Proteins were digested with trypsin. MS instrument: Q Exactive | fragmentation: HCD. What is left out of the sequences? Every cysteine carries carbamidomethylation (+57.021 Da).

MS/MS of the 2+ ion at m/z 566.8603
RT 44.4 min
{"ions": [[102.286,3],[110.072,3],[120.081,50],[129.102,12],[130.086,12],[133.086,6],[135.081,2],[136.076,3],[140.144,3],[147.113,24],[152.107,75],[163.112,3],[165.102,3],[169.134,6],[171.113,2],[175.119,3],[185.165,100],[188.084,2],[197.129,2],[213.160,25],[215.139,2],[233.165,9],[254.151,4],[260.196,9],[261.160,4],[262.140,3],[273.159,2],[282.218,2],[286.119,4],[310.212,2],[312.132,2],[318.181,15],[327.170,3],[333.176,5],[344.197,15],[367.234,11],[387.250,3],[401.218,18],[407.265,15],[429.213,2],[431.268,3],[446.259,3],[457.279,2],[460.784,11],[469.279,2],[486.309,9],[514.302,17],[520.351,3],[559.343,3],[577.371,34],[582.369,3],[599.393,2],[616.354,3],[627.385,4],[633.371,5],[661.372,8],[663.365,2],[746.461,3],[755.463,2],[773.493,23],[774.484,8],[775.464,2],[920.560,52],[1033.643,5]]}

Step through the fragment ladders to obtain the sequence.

The precursor ion at m/z 566.8603 carries charge 2+, so its neutral mass is 1131.706 Da.

y series | from C-terminus | start H2O + H+ (19.018):
y1 147.113: +128.095 = K
y2 260.196: +113.083 = L/I
y3 407.265: +147.069 = F
y4 520.351: +113.086 = L/I
y5 577.371: +57.020 = G
y(n) 773.493: +196.122 = possibly P + V
y(n) 920.560: +147.067 = F
y(n) 1033.643: +113.083 = L/I
Difference between MH+ and the last y ion: 99.07 = V

Partial sequence: VLF{196.122}GLFLK. Leu and Ile weigh the same, so both are written L.

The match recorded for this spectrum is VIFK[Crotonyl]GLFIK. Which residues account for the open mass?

196.122: K[Crotonyl], 196.121 by calculation
Peptide mass: 1131.706 Da (calculated).

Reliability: very high
Matched peaks:
y(1)+: 147.113
y(2)+: 260.196
y(3)+: 407.265
y(4)+: 520.351
y(5)+: 577.371
y(6)+: 773.493
y(6)++: 387.250
y(7)+: 920.560
y(7)++: 460.784
y(8)+: 1033.643
b(2)+: 213.160
y(1)-H2O+: 129.102
y(1)-NH3+: 130.086
a(2)+: 185.165
GL internal: 171.113
IF-CO internal: 233.165
K[Crotonyl]G internal: 254.151
IF internal: 261.160
GLF internal: 318.181
FK[Crotonyl] internal: 344.197
K[Crotonyl]GL internal: 367.234
FK[Crotonyl]G internal: 401.218
GLFI internal: 431.268
IFK[Crotonyl] internal: 457.279
IFK[Crotonyl]G internal: 514.302
immonium F: 120.081